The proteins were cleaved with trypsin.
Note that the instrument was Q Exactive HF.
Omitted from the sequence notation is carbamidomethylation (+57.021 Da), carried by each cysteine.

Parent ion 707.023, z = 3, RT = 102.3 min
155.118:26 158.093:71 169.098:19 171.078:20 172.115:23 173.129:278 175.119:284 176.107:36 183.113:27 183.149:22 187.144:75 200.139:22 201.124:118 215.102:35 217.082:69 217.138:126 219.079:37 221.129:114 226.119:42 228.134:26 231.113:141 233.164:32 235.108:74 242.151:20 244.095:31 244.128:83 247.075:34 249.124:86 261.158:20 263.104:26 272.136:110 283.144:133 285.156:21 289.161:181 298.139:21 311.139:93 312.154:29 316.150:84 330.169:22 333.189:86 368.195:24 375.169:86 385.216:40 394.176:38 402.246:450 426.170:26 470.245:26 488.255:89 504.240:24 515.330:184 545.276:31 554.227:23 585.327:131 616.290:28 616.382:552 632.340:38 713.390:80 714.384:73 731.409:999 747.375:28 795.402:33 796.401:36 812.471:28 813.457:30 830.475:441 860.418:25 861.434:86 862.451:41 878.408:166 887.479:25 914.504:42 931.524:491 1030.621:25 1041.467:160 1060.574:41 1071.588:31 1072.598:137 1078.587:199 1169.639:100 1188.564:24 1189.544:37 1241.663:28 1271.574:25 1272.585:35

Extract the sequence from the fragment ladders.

The neutral mass calculated from the precursor m/z 707.023 and charge 3+ is 2118.047 Da.

y series | from C-terminus | start H2O + H+ (19.018):
y1 175.119: +156.101 = R
y2 289.161: +114.042 = N
y3 402.246: +113.085 = L/I
y4 515.330: +113.084 = L/I
y5 616.382: +101.052 = T
y6 731.409: +115.027 = D
y7 830.475: +99.066 = V
y8 931.524: +101.049 = T
y9 1078.587: +147.063 = F
y10 1241.663: +163.076 = Y
Last y ion to MH+: 877.39 = a gap, left open

b series, N-terminal end first, starting from the mass of a proton (1.007):
b2 247.075: +246.068 = tentatively D + M, order unknown
b3 375.169: +128.094 = K
b4 488.255: +113.086 = L/I
b5 545.276: +57.021 = G
b 878.408: +333.132 = tentatively F + W, or M(+15.99) + W, order unknown
b 1041.467: +163.059 = Y

From these steps alone: <246.068>KLG<333.132>YFTVDTLLNR. L is written for L/I.

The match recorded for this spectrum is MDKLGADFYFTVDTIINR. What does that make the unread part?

MD weighs 246.067, for the gap of 246.068.
ADF weighs 333.132, for the gap of 333.132.
The peptide's calculated mass is 2118.046 Da.

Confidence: confident
Assigned peaks:
m/z 158.09: y1-NH3
m/z 173.13: TV-CO internal
m/z 175.12: y1
m/z 183.11: TV-H2O internal
m/z 200.14: IN-CO internal
m/z 201.12: TV internal
m/z 215.10: VD internal
m/z 217.08: DT internal
m/z 219.08: a2
m/z 221.13: FT-CO internal
m/z 228.13: IN internal
m/z 231.11: FT-H2O internal
m/z 235.11: DF-CO internal
m/z 242.15: LGA internal
m/z 244.10: GAD internal
m/z 244.13: DK internal
m/z 247.08: b2
m/z 249.12: FT internal
m/z 263.10: DF internal
m/z 272.14: y2-NH3
m/z 283.14: FY-CO internal
m/z 289.16: y2
m/z 298.14: TVD-H2O internal
m/z 311.14: FY internal
m/z 312.15: DTI-H2O internal
m/z 316.15: TVD internal
m/z 330.17: DTI internal
m/z 375.17: b3
m/z 385.22: y3-NH3
m/z 402.25: y3
m/z 426.17: DFY internal
m/z 470.25: b4-H2O
m/z 488.26: b4
m/z 515.33: y4
m/z 545.28: b5
m/z 616.38: y5
m/z 713.39: y6-H2O
m/z 714.38: y6-NH3
m/z 731.41: y6
m/z 812.47: y7-H2O
m/z 813.46: y7-NH3
m/z 830.48: y7
m/z 878.41: b8
m/z 914.50: y8-NH3
m/z 931.52: y8
m/z 1041.47: b9
m/z 1060.57: y9-H2O
m/z 1078.59: y9
m/z 1241.66: y10
m/z 1271.57: b11-H2O
m/z 1272.59: b11-H2O isotope